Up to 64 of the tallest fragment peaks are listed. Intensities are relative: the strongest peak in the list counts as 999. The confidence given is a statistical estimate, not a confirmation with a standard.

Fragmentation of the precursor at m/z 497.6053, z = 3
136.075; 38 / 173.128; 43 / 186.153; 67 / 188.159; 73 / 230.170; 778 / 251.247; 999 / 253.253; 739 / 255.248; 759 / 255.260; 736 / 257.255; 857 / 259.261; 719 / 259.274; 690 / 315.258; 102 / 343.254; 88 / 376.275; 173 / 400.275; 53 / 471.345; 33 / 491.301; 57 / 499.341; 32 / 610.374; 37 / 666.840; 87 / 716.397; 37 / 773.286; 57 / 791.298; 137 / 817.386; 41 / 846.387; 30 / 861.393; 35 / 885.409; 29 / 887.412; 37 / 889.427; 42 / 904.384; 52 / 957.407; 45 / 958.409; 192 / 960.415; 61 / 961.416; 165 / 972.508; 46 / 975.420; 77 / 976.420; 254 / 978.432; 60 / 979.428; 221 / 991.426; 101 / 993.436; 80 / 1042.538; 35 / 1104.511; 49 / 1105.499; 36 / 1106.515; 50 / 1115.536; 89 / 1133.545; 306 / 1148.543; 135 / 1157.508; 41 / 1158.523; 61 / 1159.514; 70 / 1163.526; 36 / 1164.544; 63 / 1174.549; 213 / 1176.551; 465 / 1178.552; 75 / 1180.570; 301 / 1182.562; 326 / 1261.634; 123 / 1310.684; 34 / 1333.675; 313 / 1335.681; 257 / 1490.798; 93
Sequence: [+229.1629]-IGVGC[+57.0215]YVDK[+229.1629], carrying a sodium ion in place of a proton (+21.982 Da) at an undetermined site (0.35)
Peak identities: 230.170 [whole tag] | 376.275 [y(1)] | 315.258 [a(1)] | 1490.798 [precursor] | 1115.536 [b(8)] | 343.254 [b(1)] | 400.275 [b(2)] | 136.075 [imm(Y)] | 716.397 [b(5)] | 471.345 [a(3)] | 499.341 [b(3)]

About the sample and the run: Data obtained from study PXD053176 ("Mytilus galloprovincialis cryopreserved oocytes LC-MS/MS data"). Source species: Mytilus galloprovincialis. Sample details: material: oocytes; multiplexed conditions: seawater control, DMSO 1.5 M, ethylene glycol 1.5 M, each cryoprotectant with flash freezing or monitored slow freezing; fraction: 5. Proteolysis was carried out with trypsin. Source instrument: LTQ Orbitrap Elite.